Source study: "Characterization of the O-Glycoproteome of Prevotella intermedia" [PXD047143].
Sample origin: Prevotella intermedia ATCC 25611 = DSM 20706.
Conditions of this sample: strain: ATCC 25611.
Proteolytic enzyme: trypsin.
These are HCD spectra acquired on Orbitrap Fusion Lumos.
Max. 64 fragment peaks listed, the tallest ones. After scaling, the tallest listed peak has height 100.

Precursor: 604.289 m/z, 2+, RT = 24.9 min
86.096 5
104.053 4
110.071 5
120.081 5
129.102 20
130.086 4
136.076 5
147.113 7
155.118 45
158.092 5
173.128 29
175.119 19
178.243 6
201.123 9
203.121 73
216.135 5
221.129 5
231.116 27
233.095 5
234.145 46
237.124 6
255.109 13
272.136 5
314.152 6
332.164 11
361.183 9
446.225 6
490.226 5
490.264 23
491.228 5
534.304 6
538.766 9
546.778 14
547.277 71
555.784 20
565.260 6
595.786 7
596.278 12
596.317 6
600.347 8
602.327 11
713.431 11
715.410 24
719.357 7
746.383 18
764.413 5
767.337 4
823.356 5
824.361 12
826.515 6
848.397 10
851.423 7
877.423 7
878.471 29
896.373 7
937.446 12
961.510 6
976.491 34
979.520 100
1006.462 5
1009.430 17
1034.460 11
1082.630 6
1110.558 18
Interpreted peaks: {"175.119": "y1", "546.778": "y9^2", "255.109": "b2-NH3", "361.183": "y3", "823.356": "y7", "272.136": "b2", "86.096": "Imm-L/I", "490.226": "y4", "120.081": "Imm-F", "158.092": "y1-NH3"}
First choice: DRLGFEEGER (probable)
Monoisotopic mass: 1206.5629 Da
Share of listed intensity explained: 9%
Bond coverage: 6 of 9
Protein: Protein translocase subunit SecA (secA, A0A0T7APW0)
Measured neutral mass: 1206.563 Da
Order taken from the database: G4-E6, G8-E9